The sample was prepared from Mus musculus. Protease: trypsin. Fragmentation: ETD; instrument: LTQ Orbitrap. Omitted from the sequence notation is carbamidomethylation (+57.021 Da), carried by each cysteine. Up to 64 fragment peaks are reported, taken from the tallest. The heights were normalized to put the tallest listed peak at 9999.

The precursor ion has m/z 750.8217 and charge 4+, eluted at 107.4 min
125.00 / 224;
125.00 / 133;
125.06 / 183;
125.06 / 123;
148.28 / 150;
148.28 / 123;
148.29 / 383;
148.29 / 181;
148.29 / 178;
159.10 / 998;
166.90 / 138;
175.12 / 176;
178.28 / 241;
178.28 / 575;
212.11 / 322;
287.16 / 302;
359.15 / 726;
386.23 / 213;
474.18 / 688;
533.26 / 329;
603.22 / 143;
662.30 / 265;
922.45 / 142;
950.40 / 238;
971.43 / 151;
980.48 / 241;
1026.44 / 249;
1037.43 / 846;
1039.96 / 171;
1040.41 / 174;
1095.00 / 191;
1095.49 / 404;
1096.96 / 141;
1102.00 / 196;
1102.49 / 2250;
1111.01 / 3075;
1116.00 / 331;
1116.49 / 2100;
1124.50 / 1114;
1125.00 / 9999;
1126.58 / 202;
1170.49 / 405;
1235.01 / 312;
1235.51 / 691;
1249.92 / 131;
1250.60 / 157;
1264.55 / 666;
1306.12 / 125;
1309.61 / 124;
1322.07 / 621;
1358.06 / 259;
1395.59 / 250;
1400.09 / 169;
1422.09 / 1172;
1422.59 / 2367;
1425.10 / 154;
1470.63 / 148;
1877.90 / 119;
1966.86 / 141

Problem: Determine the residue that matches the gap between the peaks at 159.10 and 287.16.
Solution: The gap is 128.06, which matches glutamine (Q), residue mass 128.06.

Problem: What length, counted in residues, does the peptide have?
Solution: A total of 25 residues.

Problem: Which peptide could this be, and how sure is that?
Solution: HGM[Oxidation]DEFISSNPCNFDHASLFEM[Oxidation]VQR
Probability correct: 0.99
Not ruled out: none close

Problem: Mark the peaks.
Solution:
z1	159.10
y1	175.12
c2	212.11
z2	287.16
c3	359.15
z3	386.23
c4	474.18
z4	533.26
c5	603.22
z5	662.30
z7	922.45
c8	950.40
z17++	1026.44
c9	1037.43
c18++	1040.41
c19++	1096.96
c20++	1170.49
c21++	1235.01
c21++ 13C	1235.51
z21++	1264.55
z22++	1322.07
c23++	1358.06
z23++	1395.59
c24++	1422.09
c24++ 13C	1422.59

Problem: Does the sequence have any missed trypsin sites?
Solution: There are none.

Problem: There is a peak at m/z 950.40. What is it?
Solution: m/z 950.40 is due to c8, that is, the first 8 residues (HGMDEFIS), charge 1+.